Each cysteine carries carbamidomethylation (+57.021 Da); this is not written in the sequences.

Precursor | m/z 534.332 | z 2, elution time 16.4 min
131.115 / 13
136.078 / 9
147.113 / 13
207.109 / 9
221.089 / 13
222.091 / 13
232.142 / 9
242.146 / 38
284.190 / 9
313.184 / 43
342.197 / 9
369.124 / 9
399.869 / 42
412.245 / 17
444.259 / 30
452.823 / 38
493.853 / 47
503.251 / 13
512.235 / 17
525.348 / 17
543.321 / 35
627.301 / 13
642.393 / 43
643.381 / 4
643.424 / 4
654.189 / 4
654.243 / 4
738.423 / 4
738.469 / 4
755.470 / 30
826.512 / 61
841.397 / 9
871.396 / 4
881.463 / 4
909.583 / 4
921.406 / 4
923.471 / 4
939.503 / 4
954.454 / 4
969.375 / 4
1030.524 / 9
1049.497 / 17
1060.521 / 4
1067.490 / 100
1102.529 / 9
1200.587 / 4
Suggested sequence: IQALVVAPTR
ID confidence: 99%
Calculated monoisotopic mass: 1066.6499 Da
Bonds covered: 5 of 9
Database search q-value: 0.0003
Neutral mass: 1066.649 Da
Order not shown by the fragments: I1-Q2, A7-R10
Fragment assignments: 242.146 b_2, 313.184 b_3, 444.259 y_4, 525.348 b_5, 543.321 y_5, 642.393 y_6, 755.470 y_7, 826.512 y_8

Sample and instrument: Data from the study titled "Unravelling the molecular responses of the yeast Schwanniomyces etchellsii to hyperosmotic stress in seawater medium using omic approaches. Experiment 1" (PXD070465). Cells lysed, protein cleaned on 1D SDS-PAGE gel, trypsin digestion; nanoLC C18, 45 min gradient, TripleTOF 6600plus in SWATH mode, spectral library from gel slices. Sample conditions: organism: Schwanniomyces etchellsii; strain: CECT 11406; material: yeast cells. Digestion: trypsin. What were the spectra measured on? TripleTOF 6600+.